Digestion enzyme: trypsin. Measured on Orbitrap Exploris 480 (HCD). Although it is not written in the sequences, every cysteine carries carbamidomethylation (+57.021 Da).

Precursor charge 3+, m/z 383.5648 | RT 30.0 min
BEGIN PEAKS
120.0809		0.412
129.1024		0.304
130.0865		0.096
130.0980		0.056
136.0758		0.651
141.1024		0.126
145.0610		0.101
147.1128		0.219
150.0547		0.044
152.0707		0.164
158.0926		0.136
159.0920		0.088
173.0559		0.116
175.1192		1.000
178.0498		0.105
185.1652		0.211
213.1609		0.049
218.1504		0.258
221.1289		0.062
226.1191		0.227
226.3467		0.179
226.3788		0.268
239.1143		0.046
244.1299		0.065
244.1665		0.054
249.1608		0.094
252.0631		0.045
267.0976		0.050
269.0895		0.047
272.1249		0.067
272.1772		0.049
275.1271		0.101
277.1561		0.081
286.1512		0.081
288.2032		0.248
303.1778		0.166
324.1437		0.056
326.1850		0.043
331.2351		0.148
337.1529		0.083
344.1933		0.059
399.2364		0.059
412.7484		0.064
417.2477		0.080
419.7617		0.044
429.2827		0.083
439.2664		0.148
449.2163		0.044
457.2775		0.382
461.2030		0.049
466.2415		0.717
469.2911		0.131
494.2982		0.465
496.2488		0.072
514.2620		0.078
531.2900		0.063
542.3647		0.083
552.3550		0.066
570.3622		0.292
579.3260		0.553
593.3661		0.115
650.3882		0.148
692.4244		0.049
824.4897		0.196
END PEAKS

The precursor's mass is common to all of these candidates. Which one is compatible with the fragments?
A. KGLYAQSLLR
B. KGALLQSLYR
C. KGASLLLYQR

Option: C; peptide: KGASLLLYQR.

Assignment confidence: 99%
Marked peaks:
y1: 175.1192
y2: 303.1778
y3: 466.2415
y4: 579.3260
b4: 344.1933
b5: 457.2775
b6: 570.3622
y1-NH3: 158.0926
y2-NH3: 286.1512
y3-NH3: 449.2163
b3-H2O++: 120.0809
b4-H2O: 326.1850
b5-H2O: 439.2664
b6-H2O: 552.3550
a5: 429.2827
a6: 542.3647
internal-LY-CO: 249.1608
internal-LY: 277.1561
Y immonium: 136.0758